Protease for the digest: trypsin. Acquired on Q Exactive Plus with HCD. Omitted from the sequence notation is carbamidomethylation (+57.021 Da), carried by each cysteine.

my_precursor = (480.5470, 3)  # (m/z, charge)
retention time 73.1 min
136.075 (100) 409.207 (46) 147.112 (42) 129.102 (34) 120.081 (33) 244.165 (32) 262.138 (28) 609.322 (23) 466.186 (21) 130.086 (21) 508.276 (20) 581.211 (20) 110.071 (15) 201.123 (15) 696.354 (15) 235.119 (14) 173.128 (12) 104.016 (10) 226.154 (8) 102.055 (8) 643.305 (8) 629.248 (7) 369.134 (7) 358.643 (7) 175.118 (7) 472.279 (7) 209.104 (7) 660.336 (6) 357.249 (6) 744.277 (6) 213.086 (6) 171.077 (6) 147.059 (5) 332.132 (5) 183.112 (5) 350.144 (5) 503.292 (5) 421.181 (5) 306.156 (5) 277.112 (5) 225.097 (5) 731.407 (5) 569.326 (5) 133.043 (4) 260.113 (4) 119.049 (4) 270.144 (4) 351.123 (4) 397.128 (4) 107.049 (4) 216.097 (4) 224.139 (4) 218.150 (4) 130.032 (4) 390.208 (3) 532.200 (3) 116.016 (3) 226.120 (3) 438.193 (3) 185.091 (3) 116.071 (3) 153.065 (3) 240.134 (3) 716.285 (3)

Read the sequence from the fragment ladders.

The precursor is at m/z 480.5470, its charge is 3+, and its neutral mass is 1438.619 Da.

In the y series, reading runs from the C-terminus and begins at water plus a proton (19.018):
y1 147.112: +128.094 = K
y2 262.138: +115.026 = D
y3 409.207: +147.069 = F
y4 508.276: +99.069 = V
y5 609.322: +101.046 = T
y6 696.354: +87.032 = S
Whole peptide (MH+) minus the last y ion: 743.27 = an unresolved gap

b ions, from the N-terminus, starting at a proton (1.007):
b2 213.086: +212.079 = possibly D + P (order not shown)
b3 350.144: +137.058 = H
b4 421.181: +71.037 = A
b5 581.211: +160.030 = C(+57.02)
b6 744.277: +163.066 = Y

From these steps alone: [212.079 Da]HACYSTVFDK.

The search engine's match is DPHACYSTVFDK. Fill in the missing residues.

- DP: calculated 212.080, observed 212.079
Calculated mass 1438.619 Da; observed 1438.619 Da.

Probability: 0.99
Labelled peaks: [(110.07, "imm. H"), (120.08, "imm. F"), (129.10, "y1-H2O"), (130.09, "y1-NH3"), (133.04, "imm. C(cam)"), (136.08, "imm. Y"), (147.11, "y1"), (173.13, "internal-TV-CO"), (183.11, "internal-TV-H2O"), (185.09, "a2"), (201.12, "internal-TV"), (209.10, "internal-HA"), (213.09, "b2"), (235.12, "internal-PH"), (262.14, "y2"), (306.16, "internal-PHA"), (332.13, "b3-H2O"), (350.14, "b3"), (369.13, "internal-HAC"), (409.21, "y3"), (421.18, "b4"), (466.19, "internal-PHAC"), (508.28, "y4"), (581.21, "b5"), (609.32, "y5"), (629.25, "internal-PHACY"), (696.35, "y6"), (744.28, "b6")]